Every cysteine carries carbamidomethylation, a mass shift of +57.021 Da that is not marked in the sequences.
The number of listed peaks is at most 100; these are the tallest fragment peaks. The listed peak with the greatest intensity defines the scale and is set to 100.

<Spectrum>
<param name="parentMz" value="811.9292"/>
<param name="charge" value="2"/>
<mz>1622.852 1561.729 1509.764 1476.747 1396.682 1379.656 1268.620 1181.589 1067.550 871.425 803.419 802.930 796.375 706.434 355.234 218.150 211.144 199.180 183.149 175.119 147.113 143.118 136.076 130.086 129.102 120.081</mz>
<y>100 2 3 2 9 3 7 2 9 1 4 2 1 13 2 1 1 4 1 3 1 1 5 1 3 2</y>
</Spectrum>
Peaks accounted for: y1 = 147.113 | y2 = 218.150 | y8 = 871.425 | y10 = 1067.550 | y11 = 1181.589 | y12 = 1268.620 | y13 = 1396.682 | y14 = 1509.764 | b3 = 355.234 | b14 = 1476.747 | y1-18 = 129.102 | y1-17 = 130.086 | y13-17 = 1379.656 | a2 = 199.180 | parent-18^2 = 802.930 | parent-17^2 = 803.419 | parent = 1622.852 | immonium F = 120.081
Likeliest peptide: LLQSNPVLEAFGNAK with a sodium ion in place of a proton (+21.982 Da) (unlocalised) - 90%
Observed mass: 1621.844 Da

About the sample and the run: Sample: Homo sapiens. Conditions of this sample: strain: Jurkat T cells with Raji B cells; material: cell lysate; extract: Strep-Tactin affinity purification of PD-1 complexes. Cleaved with trypsin. Instrument used: Orbitrap Fusion Lumos. Fragment peaks have been charge-reduced to 1+ wherever their charge could be determined.